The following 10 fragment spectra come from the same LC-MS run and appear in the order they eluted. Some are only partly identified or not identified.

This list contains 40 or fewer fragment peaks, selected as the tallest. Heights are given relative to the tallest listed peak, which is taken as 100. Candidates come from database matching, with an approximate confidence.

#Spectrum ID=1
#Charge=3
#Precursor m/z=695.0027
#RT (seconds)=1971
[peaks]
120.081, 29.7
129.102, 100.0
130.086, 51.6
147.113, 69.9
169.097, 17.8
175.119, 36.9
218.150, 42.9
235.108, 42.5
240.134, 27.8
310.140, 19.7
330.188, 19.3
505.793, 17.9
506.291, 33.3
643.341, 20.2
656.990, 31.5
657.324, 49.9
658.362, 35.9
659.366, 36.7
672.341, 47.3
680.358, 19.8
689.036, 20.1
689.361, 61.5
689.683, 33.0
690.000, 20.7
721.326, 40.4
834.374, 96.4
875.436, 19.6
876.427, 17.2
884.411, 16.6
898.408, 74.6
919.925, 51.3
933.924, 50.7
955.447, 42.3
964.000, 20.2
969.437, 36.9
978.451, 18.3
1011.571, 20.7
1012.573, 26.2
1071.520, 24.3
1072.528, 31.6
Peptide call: TERGNVFAVEAENREM(+15.99)SK (confidence 0.60) / other (confidence 0.40)
Assigned peaks: 120.081 [imm F], 129.102 [y1-H2O], 130.086 [y1-NH3], 147.113 [y1], 657.324 [b6], 875.436 [b8]

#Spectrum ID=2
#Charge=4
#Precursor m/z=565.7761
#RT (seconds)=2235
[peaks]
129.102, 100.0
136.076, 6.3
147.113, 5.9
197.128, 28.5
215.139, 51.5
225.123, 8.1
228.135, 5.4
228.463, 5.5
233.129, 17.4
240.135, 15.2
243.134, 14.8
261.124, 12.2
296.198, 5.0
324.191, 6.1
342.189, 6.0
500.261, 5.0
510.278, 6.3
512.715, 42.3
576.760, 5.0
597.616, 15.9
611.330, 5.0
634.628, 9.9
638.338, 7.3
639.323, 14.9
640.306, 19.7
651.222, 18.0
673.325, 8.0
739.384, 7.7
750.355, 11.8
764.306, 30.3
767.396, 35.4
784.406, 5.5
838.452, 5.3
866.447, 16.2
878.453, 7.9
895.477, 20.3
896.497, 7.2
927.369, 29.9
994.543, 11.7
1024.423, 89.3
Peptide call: KPYDCKECGKSFSSLGNLQR (confidence 0.60) / other (confidence 0.40)
Assigned peaks: 136.076 [imm Y], 512.715 [b9++], 576.760 [b10++], 638.338 [y12-H2O++], 1024.423 [b9]

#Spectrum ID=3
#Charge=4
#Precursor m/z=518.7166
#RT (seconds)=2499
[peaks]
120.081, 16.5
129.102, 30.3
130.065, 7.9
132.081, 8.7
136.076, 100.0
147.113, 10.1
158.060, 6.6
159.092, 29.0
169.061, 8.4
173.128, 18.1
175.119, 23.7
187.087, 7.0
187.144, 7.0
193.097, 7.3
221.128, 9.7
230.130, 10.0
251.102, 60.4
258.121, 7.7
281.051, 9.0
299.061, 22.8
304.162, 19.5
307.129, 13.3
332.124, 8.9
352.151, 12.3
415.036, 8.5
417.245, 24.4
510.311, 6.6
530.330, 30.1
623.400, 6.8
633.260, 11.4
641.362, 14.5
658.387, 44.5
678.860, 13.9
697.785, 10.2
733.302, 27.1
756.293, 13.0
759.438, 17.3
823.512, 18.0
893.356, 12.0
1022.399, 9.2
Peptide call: EGYAWAEDKEHCEEYGR (confidence 0.90)
Formula: C89H122N24O32S
Species: Homo sapiens
Assigned peaks: 136.076 [imm Y], 159.092 [imm W], 169.061 [b2-H2O], 175.119 [y1], 332.124 [b3-H2O], 633.260 [y10++], 697.785 [y11++], 733.302 [y12++], 756.293 [y6], 893.356 [y7], 1022.399 [y8]

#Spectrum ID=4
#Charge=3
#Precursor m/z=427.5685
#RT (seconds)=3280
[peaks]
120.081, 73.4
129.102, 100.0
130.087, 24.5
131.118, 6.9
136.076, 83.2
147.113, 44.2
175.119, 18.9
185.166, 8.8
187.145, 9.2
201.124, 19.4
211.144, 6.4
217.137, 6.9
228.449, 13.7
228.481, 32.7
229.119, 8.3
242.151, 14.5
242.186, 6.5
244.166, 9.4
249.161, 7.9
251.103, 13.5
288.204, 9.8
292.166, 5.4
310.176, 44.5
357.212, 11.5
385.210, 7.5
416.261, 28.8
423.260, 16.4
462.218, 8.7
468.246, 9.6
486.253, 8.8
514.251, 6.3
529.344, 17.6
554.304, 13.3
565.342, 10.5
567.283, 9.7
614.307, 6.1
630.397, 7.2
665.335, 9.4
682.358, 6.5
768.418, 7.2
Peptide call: LKDLEQMLYK (confidence 0.98)
Formula: C58H97N13O17S
Species: Homo sapiens
Assigned peaks: 129.102 [y1-H2O], 130.087 [y1-NH3], 136.076 [imm Y], 147.113 [y1], 242.186 [b2], 292.166 [y2-H2O], 310.176 [y2], 357.212 [b3], 423.260 [y3], 486.253 [int KDLE], 554.304 [y4], 665.335 [y5-NH3], 682.358 [y5]

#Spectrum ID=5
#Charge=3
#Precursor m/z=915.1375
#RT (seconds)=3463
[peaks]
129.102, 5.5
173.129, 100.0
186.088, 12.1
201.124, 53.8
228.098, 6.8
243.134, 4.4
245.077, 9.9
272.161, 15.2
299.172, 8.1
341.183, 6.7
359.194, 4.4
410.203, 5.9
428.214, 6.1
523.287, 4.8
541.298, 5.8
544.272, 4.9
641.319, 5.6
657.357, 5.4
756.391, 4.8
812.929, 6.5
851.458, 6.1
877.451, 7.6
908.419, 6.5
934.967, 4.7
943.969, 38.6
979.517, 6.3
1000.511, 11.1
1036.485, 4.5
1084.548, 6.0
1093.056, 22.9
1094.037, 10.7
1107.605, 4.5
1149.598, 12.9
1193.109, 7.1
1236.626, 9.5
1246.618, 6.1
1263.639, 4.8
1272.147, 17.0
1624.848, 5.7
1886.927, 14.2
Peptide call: TVASSLGQIPMQRQPIQKDSTTLED (confidence 0.90)
Formula: C115H195N33O42S
Species: Homo sapiens
Assigned peaks: 173.129 [a2], 186.088 [int GQ], 201.124 [b2], 243.134 [int LE], 245.077 [y2-H2O], 272.161 [b3], 299.172 [int LGQ], 341.183 [b4-H2O], 359.194 [b4], 428.214 [b5-H2O], 541.298 [b6-H2O], 641.319 [int PMQRQ], 908.419 [y8], 934.967 [y16-H2O++], 943.969 [y16++], 1000.511 [y17++], 1036.485 [y9], 1084.548 [y19-NH3++], 1093.056 [y19++], 1149.598 [y20++], 1193.109 [y21++], 1236.626 [y22++], 1246.618 [y11], 1263.639 [y23-NH3++], 1272.147 [y23++], 1886.927 [y16]

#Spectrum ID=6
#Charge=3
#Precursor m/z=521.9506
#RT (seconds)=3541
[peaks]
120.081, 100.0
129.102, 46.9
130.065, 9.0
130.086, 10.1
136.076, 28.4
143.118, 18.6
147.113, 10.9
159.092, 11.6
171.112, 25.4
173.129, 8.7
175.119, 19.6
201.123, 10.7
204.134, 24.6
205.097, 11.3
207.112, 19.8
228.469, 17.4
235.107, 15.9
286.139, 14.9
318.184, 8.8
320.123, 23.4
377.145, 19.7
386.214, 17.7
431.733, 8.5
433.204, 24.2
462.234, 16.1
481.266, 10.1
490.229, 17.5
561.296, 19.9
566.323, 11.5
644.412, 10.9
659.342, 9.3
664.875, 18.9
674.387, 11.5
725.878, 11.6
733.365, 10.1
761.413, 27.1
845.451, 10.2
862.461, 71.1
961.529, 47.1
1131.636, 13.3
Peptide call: IGDFGLVTSLKNDGK (confidence 0.99)
Formula: C69H114N18O23
Species: Homo sapiens
Assigned peaks: 120.081 [imm F], 129.102 [y1-H2O], 130.086 [y1-NH3], 143.118 [a2], 147.113 [y1], 171.112 [b2], 173.129 [int VT-CO], 201.123 [int VT], 204.134 [y2], 205.097 [int FG], 286.139 [b3], 320.123 [int GDF], 377.145 [int GDFG], 431.733 [y8++], 433.204 [b4], 462.234 [a5], 481.266 [y9++], 490.229 [b5], 561.296 [y5], 566.323 [b11++], 674.387 [y6], 725.878 [y14++], 761.413 [y7], 862.461 [y8], 961.529 [y9], 1131.636 [b11]

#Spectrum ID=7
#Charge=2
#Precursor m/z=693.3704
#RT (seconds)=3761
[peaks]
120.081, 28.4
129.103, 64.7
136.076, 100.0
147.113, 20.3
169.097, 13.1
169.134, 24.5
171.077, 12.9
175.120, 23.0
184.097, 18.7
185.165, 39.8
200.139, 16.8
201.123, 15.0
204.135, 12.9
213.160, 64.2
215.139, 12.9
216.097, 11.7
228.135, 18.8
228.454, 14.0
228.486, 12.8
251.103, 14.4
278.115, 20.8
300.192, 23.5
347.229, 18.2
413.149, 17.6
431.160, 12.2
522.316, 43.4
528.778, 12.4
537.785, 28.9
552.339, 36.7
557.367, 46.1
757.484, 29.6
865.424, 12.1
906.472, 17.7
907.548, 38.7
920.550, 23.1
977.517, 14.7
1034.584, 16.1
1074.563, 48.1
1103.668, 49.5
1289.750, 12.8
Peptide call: STYNYSLPITVK (confidence 0.99)
Formula: C64H100N14O20
Species: Homo sapiens
Assigned peaks: 129.103 [y1-H2O], 136.076 [imm Y], 147.113 [y1], 171.077 [b2-H2O], 347.229 [y3], 557.367 [y5], 757.484 [y7], 920.550 [y8], 1034.584 [y9]

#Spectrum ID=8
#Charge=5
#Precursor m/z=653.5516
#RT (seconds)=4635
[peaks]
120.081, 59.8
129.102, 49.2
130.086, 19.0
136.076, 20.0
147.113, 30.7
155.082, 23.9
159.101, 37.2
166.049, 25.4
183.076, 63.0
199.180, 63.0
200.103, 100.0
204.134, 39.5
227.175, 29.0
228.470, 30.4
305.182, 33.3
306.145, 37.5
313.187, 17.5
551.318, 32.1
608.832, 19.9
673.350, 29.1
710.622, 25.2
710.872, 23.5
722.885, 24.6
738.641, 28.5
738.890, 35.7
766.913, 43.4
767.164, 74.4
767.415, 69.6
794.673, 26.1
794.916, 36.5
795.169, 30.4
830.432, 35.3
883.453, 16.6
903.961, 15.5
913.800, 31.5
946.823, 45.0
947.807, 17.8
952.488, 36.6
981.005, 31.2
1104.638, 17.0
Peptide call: AQLIVGWRELHGPFSQVEDLERVEGITGK (confidence 0.99)
Formula: C146H231N41O44
Species: Homo sapiens
Assigned peaks: 120.081 [imm F], 129.102 [y1-H2O], 130.086 [y1-NH3], 147.113 [y1], 155.082 [int GP], 183.076 [b2-NH3], 199.180 [int LI-CO], 200.103 [b2], 204.134 [y2], 227.175 [int LI], 305.182 [y3], 313.187 [b3], 551.318 [y10++], 608.832 [y11++], 673.350 [y12++], 722.885 [y13++], 830.432 [y15++], 903.961 [y16++], 913.800 [y24+++], 946.823 [y25+++], 952.488 [y17++], 981.005 [y18++]

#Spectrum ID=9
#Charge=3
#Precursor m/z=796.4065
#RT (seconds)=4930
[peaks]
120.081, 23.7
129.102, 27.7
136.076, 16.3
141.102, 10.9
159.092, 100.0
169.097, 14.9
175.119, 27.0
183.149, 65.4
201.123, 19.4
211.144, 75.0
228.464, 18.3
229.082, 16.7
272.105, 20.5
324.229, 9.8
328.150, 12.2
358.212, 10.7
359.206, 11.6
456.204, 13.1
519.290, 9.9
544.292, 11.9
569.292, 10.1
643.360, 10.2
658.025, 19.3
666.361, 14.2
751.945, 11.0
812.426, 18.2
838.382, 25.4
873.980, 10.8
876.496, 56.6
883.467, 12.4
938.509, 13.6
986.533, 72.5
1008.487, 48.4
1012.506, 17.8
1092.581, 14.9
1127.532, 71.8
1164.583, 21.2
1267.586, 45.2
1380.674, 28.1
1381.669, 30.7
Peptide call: GLVRQEEAEDPACIPIFWVSK (confidence 0.90)
Formula: C108H167N27O32S
Species: Homo sapiens
Assigned peaks: 120.081 [imm F], 129.102 [y1-H2O], 159.092 [imm W], 272.105 [int PAC], 324.229 [int IPI], 358.212 [int PIF], 519.290 [y4], 544.292 [int PIFW], 643.360 [int PIFWV], 666.361 [y5], 812.426 [b7], 876.496 [y7], 883.467 [b8], 1012.506 [b9], 1092.581 [y9], 1127.532 [b10]

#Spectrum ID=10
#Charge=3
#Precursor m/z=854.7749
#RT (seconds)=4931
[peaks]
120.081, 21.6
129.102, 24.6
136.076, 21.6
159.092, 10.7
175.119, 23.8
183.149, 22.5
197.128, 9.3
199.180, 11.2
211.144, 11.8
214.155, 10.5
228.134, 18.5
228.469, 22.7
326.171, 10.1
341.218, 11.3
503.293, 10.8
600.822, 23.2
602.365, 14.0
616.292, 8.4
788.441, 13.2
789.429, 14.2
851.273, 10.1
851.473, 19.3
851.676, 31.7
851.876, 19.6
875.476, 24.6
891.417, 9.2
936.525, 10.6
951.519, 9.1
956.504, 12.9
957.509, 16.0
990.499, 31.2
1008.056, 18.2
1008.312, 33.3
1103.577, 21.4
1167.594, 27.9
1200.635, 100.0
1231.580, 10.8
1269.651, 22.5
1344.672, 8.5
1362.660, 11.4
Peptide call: SKDLGSSTDLGTSLPLDSWVNITR (confidence 0.90)
Formula: C110H180N30O40
Species: Homo sapiens
Assigned peaks: 159.092 [imm W], 175.119 [y1], 183.149 [int LP-CO], 211.144 [int LP], 228.134 [int NI], 326.171 [int PLD], 503.293 [y4], 600.822 [y10++], 602.365 [y5], 616.292 [b13-H2O++], 788.441 [y6], 875.476 [y7], 990.499 [y8], 1103.577 [y9], 1200.635 [y10], 1231.580 [b13-H2O], 1344.672 [b14-H2O], 1362.660 [b14]

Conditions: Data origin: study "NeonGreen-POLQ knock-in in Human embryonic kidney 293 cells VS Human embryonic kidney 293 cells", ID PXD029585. The sample material stems from Homo sapiens. Experimental condition: strain: HEK-293T; material: nuclear extract; extract: mNeonGreen-Trap immunoprecipitation. Protease: trypsin. Acquired on Orbitrap Exploris 480 with HCD.